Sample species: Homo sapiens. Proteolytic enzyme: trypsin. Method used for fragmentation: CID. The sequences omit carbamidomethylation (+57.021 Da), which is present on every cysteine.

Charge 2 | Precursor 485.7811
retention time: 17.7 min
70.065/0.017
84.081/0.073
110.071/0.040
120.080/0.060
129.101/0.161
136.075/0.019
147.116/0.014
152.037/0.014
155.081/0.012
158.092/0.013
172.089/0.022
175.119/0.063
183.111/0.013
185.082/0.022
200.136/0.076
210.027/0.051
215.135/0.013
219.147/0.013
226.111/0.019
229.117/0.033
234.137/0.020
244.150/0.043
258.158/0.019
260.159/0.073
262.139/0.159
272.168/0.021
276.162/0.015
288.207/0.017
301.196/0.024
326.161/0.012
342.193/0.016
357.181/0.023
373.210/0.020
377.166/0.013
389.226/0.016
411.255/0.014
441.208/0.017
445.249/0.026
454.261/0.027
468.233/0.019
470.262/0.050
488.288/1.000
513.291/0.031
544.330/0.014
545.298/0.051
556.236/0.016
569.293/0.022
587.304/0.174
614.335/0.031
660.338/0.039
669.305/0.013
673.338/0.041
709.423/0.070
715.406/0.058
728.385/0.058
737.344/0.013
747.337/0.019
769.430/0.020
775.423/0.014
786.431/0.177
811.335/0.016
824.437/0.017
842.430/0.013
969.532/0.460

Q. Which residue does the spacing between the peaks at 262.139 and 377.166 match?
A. Spacing 115.027 -> aspartate (D), residue mass 115.027.

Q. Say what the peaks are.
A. 786.43 [y7]; 587.30 [y5]; 129.10 [y1-H2O]; 262.14 [y2]; 84.08 [immonium K-NH3]; 709.42 [b7]; 715.41 [y6]; 569.29 [y5-H2O]; 70.07 [immonium P]; 824.44 [b8]; 377.17 [y3]

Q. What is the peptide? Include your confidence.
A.
* ALAKPLDDK, confident, 99%

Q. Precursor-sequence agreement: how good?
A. Referenced to the computed m/z of 485.7820, the error is -1.9 ppm.

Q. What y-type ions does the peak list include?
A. y2, y3, y5, y6 and y7.